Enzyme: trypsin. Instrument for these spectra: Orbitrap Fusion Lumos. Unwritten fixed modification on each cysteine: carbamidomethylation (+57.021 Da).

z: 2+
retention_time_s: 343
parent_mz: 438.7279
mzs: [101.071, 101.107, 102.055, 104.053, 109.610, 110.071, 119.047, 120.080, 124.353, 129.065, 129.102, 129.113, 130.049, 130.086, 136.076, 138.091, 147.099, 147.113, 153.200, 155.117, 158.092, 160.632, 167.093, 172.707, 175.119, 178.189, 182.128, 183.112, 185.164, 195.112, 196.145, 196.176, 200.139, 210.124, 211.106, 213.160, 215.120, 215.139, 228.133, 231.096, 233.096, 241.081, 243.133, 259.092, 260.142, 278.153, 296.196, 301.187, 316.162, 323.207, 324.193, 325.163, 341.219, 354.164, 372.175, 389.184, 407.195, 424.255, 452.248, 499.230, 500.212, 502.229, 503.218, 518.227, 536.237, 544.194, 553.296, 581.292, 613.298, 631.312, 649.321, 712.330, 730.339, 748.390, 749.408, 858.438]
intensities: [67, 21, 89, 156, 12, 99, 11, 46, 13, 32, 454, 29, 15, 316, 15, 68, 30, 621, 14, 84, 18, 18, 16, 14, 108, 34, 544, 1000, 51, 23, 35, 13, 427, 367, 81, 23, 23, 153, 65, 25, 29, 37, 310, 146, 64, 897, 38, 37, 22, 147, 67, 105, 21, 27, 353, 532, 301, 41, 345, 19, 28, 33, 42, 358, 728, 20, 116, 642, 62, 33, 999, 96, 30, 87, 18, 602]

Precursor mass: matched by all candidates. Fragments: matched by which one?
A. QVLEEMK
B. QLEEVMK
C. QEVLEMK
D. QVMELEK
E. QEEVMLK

It is A, QVLEEMK. How many b and y ions match? 10 for A, 4 for B, 5 for C, 6 for D and 3 for E.

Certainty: 99%
Peaks accounted for:
a1+: 101.071
imm K: 101.107
imm E: 102.055
imm M: 104.053
y1-H2O+: 129.102
y1-NH3+: 130.086
y1+: 147.113
internal VL-CO: 185.164
a2+: 200.139
b2-H2O+: 210.124
b2-NH3+: 211.106
internal VL: 213.160
internal LE-CO: 215.139
b2+: 228.133
internal EE-CO: 231.096
internal EE-H2O: 241.081
internal LE: 243.133
internal EE: 259.092
y2-H2O+: 260.142
y2+: 278.153
y5-H2O++: 316.162
b3-H2O+: 323.207
b3-NH3+: 324.193
y5++: 325.163
b3+: 341.219
internal LEE-H2O: 354.164
internal LEE: 372.175
y3-H2O+: 389.184
y3+: 407.195
b4-H2O+: 452.248
internal LEEM: 503.218
y4-H2O+: 518.227
y4+: 536.237
b5-H2O+: 581.292
y5-H2O+: 631.312
y5+: 649.321
b6-H2O+: 712.330
b6+: 730.339
y6+: 748.390